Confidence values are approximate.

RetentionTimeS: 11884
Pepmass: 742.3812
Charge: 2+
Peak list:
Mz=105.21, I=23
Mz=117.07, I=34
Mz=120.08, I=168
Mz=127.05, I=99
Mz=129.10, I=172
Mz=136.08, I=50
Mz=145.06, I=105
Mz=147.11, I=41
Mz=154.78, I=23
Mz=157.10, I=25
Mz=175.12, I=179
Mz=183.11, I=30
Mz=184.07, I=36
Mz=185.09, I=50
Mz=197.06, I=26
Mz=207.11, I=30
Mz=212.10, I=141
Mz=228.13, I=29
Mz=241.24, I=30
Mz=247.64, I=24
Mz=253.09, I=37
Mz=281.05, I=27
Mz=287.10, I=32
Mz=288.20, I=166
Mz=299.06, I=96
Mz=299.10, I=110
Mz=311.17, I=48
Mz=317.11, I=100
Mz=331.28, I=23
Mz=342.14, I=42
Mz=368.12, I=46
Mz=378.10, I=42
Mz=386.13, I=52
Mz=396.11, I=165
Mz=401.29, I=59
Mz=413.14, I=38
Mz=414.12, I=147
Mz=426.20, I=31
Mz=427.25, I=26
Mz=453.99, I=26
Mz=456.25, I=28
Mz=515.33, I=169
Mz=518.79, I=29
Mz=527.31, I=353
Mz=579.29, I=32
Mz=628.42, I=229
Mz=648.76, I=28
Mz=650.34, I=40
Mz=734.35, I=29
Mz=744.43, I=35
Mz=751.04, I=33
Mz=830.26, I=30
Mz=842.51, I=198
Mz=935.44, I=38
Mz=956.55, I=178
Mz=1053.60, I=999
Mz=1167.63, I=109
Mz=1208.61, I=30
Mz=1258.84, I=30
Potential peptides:
#1 GSGDNPNVDINILR: high
Elemental formula: C61H102N20O23; Bonds covered: 10 of 13; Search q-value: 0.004; Protein: Importin N-terminal domain-containing protein (TRIADDRAFT_54185, B3RRC4); Residues: 772-785; Observed mass: 1482.748 Da; Order not shown by the fragments: G1-S2, G3-D4, V8-D9
Fragment assignments: a2 (117.07), b2-18 (127.05), b2 (145.06), y1 (175.12), b3-18 (184.07), NP internal (212.10), IN internal (228.13), y2 (288.20), b4-18 (299.10), PNV internal (311.17), b4 (317.11), y3 (401.29), b5-18 (413.14), b5-17 (414.12), PNVD internal (426.20), DINI internal (456.25), y4 (515.33), y9-17(2+) (518.79), y9(2+) (527.31), y5 (628.42), y7 (842.51), y8 (956.55), y9 (1053.60)

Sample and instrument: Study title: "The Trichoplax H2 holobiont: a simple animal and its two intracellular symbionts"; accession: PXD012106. organism=Trichoplax sp. H2. Conditions of this sample: material: whole animals. Peptides were produced with trypsin as the protease. Data were collected with HCD fragmentation on Q Exactive.